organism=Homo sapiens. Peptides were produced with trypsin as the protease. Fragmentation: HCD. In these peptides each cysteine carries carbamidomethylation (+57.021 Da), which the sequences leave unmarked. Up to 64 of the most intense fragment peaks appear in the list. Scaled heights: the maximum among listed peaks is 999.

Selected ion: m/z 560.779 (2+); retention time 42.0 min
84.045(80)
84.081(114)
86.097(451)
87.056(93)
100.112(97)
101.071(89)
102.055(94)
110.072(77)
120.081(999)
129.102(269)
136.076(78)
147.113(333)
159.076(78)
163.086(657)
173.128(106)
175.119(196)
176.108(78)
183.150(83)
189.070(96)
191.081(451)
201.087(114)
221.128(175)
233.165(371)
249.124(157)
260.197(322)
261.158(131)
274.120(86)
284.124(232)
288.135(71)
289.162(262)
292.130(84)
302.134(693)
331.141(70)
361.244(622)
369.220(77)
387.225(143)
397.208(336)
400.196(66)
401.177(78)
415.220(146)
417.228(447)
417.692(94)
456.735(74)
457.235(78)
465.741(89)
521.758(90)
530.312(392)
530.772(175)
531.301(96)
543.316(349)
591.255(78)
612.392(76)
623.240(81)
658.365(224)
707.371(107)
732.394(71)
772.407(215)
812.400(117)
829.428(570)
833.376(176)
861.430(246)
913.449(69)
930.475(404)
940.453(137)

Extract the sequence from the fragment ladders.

The 2+ precursor ion, m/z 560.779, has neutral mass 1119.543 Da.

y series, C-terminal end first, starting from the mass of water plus a proton (19.018):
y1 175.119: +156.101 = R
y2 289.162: +114.043 = N
y4 530.312: +241.150 = a gap consistent with L/I + Q
y5 658.365: +128.053 = Q
y6 772.407: +114.042 = N
y7 829.428: +57.021 = G
y8 930.475: +101.047 = T
MH+ - last y ion: 190.08 = F with the terminal +43.01

b series, N-terminal residue first, counted from a proton (1.007):
b1 191.081: +190.074 = F with the terminal +43.01
b2 292.130: +101.049 = T
b ion 591.255: +299.125 = an unread stretch

Sequence with mass gaps: [Carbamyl]-FTGNQ[241.150 Da]NR.

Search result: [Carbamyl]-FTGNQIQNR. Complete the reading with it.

241.150 Da is IQ, whose residues add up to 241.143.
Peptide mass: 1119.542 Da (calculated).

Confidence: firm
Peak identities: 175.119: y1 +R, 289.162: y2 +N, 530.312: y4 +IQ, 658.365: y5 +Q, 772.407: y6 +N, 829.428: y7 +G, 415.220: y7 2+, 930.475: y8 +T, 465.741: y8 2+, 191.081: b1 +[Carbamyl]-F, 292.130: b2 +T, 591.255: b5 +GNQ, 400.196: y3-NH3, 812.400: y7-NH3, 913.449: y8-NH3, 456.735: y8-H2O 2+, 457.235: y8-NH3 2+, 274.120: b2-H2O, 331.141: b3-H2O, 163.086: a1, 159.076: int TG, 401.177: int TGNQ, 84.045: imm(Q-NH3), 86.097: imm(L/I), 87.056: imm(N), 101.071: imm(Q), 120.081: imm(F)